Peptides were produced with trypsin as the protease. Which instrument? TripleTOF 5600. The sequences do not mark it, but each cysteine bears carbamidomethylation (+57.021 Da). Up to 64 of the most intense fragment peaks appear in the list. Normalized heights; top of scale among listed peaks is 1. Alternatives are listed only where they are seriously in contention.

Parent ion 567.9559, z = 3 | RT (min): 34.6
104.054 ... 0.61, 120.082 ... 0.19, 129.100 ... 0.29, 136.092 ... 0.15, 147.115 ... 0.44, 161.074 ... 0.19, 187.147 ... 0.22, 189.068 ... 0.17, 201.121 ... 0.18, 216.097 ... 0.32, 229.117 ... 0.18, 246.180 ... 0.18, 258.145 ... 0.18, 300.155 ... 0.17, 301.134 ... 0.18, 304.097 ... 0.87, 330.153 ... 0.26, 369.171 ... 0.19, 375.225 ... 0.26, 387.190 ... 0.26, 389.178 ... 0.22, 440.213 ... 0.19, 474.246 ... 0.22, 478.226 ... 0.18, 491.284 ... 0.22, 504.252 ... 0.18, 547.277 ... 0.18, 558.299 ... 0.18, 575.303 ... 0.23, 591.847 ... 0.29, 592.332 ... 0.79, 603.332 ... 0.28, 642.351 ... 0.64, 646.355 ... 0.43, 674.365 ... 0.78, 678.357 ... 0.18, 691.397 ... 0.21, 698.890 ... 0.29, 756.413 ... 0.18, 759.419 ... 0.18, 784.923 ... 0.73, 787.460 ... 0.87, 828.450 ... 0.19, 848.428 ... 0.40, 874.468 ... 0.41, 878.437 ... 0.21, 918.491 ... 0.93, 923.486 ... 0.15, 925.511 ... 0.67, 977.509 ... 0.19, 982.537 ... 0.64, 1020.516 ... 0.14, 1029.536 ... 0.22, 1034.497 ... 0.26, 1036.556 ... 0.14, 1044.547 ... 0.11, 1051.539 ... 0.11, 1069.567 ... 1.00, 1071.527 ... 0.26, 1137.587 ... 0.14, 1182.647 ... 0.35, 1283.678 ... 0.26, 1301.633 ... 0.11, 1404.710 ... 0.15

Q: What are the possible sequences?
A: M[+15.9949]GDISLSGPHITGSSVK [high]

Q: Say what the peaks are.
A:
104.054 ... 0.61 [immonium M], 120.082 ... 0.19 [unknown], 129.100 ... 0.29 [unknown], 136.092 ... 0.15 [unknown], 147.115 ... 0.44 [y(1)], 161.074 ... 0.19 [unknown], 187.147 ... 0.22 [unknown], 189.068 ... 0.17 [unknown], 201.121 ... 0.18 [unknown], 216.097 ... 0.32 [unknown], 229.117 ... 0.18 [unknown], 246.180 ... 0.18 [y(2)], 258.145 ... 0.18 [internal LSG], 300.155 ... 0.17 [unknown], 301.134 ... 0.18 [unknown], 304.097 ... 0.87 [unknown], 330.153 ... 0.26 [unknown], 369.171 ... 0.19 [unknown], 375.225 ... 0.26 [unknown], 387.190 ... 0.26 [unknown], 389.178 ... 0.22 [unknown], 440.213 ... 0.19 [unknown], 474.246 ... 0.22 [unknown], 478.226 ... 0.18 [unknown], 491.284 ... 0.22 [unknown], 504.252 ... 0.18 [unknown], 547.277 ... 0.18 [unknown], 558.299 ... 0.18 [unknown], 575.303 ... 0.23 [unknown], 591.847 ... 0.29 [unknown], 592.332 ... 0.79 [unknown], 603.332 ... 0.28 [unknown], 642.351 ... 0.64 [unknown], 646.355 ... 0.43 [unknown], 674.365 ... 0.78 [y(7)-NH3], 678.357 ... 0.18 [unknown], 691.397 ... 0.21 [y(7)], 698.890 ... 0.29 [unknown], 756.413 ... 0.18 [unknown], 759.419 ... 0.18 [unknown], 784.923 ... 0.73 [unknown], 787.460 ... 0.87 [unknown], 828.450 ... 0.19 [y(8)], 848.428 ... 0.40 [unknown], 874.468 ... 0.41 [unknown], 878.437 ... 0.21 [unknown], 918.491 ... 0.93 [unknown], 923.486 ... 0.15 [unknown], 925.511 ... 0.67 [y(9)], 977.509 ... 0.19 [unknown], 982.537 ... 0.64 [y(10)], 1020.516 ... 0.14 [unknown], 1029.536 ... 0.22 [unknown], 1034.497 ... 0.26 [unknown], 1036.556 ... 0.14 [unknown], 1044.547 ... 0.11 [unknown], 1051.539 ... 0.11 [y(11)-H2O], 1069.567 ... 1.00 [y(11)], 1071.527 ... 0.26 [unknown], 1137.587 ... 0.14 [unknown], 1182.647 ... 0.35 [y(12)], 1283.678 ... 0.26 [unknown], 1301.633 ... 0.11 [unknown], 1404.710 ... 0.15 [unknown]

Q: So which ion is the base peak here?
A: Ion: y(11). m/z: 1069.567. Corresponds to the last 11 residues (SGPHITGSSVK), charge 1+.